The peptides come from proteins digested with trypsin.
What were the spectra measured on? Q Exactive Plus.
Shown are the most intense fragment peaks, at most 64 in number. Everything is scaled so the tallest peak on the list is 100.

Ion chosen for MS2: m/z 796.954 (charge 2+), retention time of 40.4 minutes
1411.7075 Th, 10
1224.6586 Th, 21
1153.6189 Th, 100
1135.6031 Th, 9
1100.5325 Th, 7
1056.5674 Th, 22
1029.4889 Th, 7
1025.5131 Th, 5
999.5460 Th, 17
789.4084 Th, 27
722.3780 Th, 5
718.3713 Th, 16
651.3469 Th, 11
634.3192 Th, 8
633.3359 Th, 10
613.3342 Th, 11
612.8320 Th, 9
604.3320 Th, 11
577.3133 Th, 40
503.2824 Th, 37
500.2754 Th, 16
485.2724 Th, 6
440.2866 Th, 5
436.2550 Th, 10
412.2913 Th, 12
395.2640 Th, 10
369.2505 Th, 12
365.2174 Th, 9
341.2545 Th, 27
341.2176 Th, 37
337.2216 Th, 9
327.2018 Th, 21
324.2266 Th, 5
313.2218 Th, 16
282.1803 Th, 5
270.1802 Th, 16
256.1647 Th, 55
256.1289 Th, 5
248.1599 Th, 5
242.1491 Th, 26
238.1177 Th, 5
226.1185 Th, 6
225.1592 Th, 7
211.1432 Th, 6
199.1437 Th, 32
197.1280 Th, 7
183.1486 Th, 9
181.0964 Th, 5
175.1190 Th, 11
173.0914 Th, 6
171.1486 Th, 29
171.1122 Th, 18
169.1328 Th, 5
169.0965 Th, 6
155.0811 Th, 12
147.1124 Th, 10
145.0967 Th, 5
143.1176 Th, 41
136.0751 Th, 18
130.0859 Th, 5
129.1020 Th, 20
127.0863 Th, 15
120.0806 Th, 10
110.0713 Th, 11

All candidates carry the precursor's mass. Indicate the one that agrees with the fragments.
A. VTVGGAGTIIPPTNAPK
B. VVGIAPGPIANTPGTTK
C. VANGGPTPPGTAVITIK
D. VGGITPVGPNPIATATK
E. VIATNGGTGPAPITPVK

B fits best.

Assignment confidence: 99%
Peak assignments: int PG-28 (127.0863), y1-18 (129.1020), y1-17 (130.0859), int GI-28 (143.1176), y1 (147.1124), int PG (155.0811), int AP (169.0965), int GI (171.1122), a2 (171.1486), int PI-28 (183.1486), b2 (199.1437), int PI (211.1432), int APG (226.1185), int TPG-18 (238.1177), int GIA (242.1491), y2 (248.1599), int TPG (256.1289), b3 (256.1647), int VGI (270.1802), int IAP (282.1803), int VGIA (341.2176), a4 (341.2545), int PGPI (365.2174), b4 (369.2505), a5 (412.2913), int PGPIA (436.2550), b5 (440.2866), y5-18 (485.2724), y10^2 (500.2754), y5 (503.2824), y12^2 (577.3133), y6 (604.3320), y13^2 (612.8320), y13^2 isotope (613.3342), y7 (718.3713), y8 (789.4084), y10 (999.5460), y11 (1056.5674), y12-18 (1135.6031), y12 (1153.6189), y13 (1224.6586)